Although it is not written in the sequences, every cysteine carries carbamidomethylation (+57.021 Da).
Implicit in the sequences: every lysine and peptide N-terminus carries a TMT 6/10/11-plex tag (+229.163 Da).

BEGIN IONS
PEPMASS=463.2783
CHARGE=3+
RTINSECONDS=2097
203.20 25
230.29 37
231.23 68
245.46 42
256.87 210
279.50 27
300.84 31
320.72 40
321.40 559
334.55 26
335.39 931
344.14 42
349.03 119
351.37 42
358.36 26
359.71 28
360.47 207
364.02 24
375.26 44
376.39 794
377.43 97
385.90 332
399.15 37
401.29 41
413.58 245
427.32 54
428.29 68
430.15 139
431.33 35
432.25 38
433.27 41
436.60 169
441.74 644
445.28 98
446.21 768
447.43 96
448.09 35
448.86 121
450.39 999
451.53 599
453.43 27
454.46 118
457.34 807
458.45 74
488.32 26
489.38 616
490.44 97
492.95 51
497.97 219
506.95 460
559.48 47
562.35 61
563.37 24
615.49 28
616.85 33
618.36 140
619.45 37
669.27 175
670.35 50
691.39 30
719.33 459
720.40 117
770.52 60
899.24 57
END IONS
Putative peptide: YLYTELK 40%; YLYTLEK 25%
The order of two neighbouring residues is in doubt.
Neutral mass: 1386.813 Da
What each peak is (top candidate): 450.39: b5(2+) | 335.39: b3(2+) | 457.34: parent-H2O(3+) | 376.39: y1 | 441.74: y5(2+) | 489.38: y2 | 506.95: b6(2+) | 719.33: y4 | 385.90: b4(2+) | 497.97: b6-H2O(2+) or y6(2+) | 360.47: y4(2+) | 669.27: b3 | 618.36: y3 | 720.40: y4+i | 490.44: y2+i | 377.43: y1+i | 770.52: b4 | 670.35: b3+i | 619.45: y3+i | 488.32: b2-H2O

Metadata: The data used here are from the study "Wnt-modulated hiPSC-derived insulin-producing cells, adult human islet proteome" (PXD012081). Derived from Homo sapiens. Digest: trypsin. Instrument = Orbitrap Fusion; fragmentation = CID. Fragment m/z values are accurate only to about 0.5.